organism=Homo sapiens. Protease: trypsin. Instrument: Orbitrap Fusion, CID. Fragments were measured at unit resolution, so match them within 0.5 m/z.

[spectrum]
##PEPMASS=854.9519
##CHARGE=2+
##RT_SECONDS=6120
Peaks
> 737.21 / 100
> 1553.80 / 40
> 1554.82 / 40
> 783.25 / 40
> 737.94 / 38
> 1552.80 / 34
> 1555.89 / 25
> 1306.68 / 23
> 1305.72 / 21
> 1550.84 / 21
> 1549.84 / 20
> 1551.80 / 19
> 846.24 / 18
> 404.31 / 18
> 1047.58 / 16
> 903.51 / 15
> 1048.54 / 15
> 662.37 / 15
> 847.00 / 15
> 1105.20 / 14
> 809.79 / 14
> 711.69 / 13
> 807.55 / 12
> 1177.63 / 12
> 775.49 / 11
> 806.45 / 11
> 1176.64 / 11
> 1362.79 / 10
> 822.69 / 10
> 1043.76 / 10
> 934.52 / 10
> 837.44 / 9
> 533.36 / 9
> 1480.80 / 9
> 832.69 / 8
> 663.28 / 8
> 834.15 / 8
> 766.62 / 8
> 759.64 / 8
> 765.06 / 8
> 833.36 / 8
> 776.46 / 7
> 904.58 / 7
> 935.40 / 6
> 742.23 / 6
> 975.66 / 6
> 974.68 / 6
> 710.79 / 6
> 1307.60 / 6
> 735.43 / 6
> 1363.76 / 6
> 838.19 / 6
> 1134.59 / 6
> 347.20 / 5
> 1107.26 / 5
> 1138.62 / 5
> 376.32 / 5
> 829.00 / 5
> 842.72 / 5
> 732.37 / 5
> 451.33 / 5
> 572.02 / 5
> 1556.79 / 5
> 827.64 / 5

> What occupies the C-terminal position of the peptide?
Arginine [R].

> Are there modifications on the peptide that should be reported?
The answer is yes: a TMTpro tag on the N-terminus and carbamidomethylation on C7.

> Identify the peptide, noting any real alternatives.
(+304.21)-VEELQAC(+57.02)VETAR - 0.99

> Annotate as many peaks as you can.
347.20 -> y3, 735.43 -> y6, 806.45 -> y7, 934.52 -> y8, 1047.58 -> y9, 1176.64 -> y10, 1305.72 -> y11, 404.31 -> b1, 533.36 -> b2, 662.37 -> b3, 775.49 -> b4, 903.51 -> b5, 974.68 -> b6, 1134.59 -> b7, 1362.79 -> b9, 376.32 -> a1, 846.24 -> parent-18(2+), 663.28 -> b3 13C, 776.46 -> b4 13C, 904.58 -> b5 13C, 935.40 -> y8 13C, 1363.76 -> b9 13C